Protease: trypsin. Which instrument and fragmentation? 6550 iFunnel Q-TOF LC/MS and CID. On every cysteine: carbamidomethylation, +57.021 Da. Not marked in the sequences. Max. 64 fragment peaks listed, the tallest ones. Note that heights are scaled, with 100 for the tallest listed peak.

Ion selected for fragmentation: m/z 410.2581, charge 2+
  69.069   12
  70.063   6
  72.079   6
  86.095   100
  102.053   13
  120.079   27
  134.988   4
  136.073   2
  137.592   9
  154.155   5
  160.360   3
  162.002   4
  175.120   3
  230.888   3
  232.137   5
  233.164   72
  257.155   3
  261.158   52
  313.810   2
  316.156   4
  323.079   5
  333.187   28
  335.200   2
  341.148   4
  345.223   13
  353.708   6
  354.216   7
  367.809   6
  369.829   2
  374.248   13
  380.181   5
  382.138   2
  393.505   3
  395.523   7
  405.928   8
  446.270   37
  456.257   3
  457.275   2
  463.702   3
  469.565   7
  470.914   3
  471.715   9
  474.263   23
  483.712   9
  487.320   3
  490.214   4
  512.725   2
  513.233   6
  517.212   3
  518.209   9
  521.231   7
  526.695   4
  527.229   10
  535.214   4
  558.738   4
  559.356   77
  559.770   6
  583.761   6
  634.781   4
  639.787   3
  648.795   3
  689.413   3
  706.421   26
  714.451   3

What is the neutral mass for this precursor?
Take the m/z, subtract 1.00728, multiply what remains by 2, and you get 818.502 Da.

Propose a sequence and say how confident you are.
IFLLTGR, confident

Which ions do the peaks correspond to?
* 86.095 = immonium L/I
* 120.079 = immonium F
* 175.120 = y1
* 232.137 = y2
* 233.164 = a2
* 261.158 = b2
* 316.156 = y3-NH3
* 333.187 = y3
* 353.708 = y6(2+)
* 374.248 = b3
* 446.270 = y4
* 487.320 = b4
* 559.356 = y5
* 706.421 = y6

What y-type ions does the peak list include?
y1, y2, y3, y4, y5 and y6.

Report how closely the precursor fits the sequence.
Taking 410.2580 as the calculated m/z, the error equals +0.3 ppm.